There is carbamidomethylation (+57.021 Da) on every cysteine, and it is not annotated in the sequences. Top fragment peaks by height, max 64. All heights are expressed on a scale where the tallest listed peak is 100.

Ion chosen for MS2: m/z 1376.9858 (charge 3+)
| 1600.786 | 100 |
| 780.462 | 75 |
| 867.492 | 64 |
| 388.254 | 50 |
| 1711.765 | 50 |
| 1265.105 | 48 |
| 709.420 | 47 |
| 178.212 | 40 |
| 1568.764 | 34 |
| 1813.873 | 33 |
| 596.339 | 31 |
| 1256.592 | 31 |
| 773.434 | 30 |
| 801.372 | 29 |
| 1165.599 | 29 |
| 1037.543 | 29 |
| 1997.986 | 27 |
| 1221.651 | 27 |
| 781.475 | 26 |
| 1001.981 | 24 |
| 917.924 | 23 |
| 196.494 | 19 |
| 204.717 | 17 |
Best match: KAAPEVLASPEQYTDPSSSAVSTTGSGDTEQTYTFHGALK
Estimated probability: 90%
Next best: none close
Modified residues: none
Chemical formula: C178H274N46O67
Precursor mass error: -2.2 ppm
Explained intensity: 64%
Protein match: Transmembrane protein 72 (TMEM72, A0PK05)
Taxon: Homo sapiens
Measured neutral mass: 4127.936 Da
Order taken from the database: K1-V6, P10-Q12, Y13-D15, P16-E30, T32-Y33, T34-H36, G37-K40
Identified fragments:
ion	m/z
y4	388.254
b6	596.339
b7	709.420
y7	773.434
b8	780.462
b9	867.492
y9	1037.543
y10	1165.599
b12	1221.651
y25-NH3^2	1256.592
y25^2	1265.105
b15	1600.786

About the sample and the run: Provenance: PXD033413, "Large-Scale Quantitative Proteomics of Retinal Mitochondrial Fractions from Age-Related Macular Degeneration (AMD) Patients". The sample under study is from Homo sapiens. Conditions of this sample: material: retinal pigment epithelium, organelle-enriched fraction; clinical group: early AMD (Minnesota Grading System stage 2). Proteolysis was carried out with trypsin. The mass spectrometer was Orbitrap Fusion Lumos.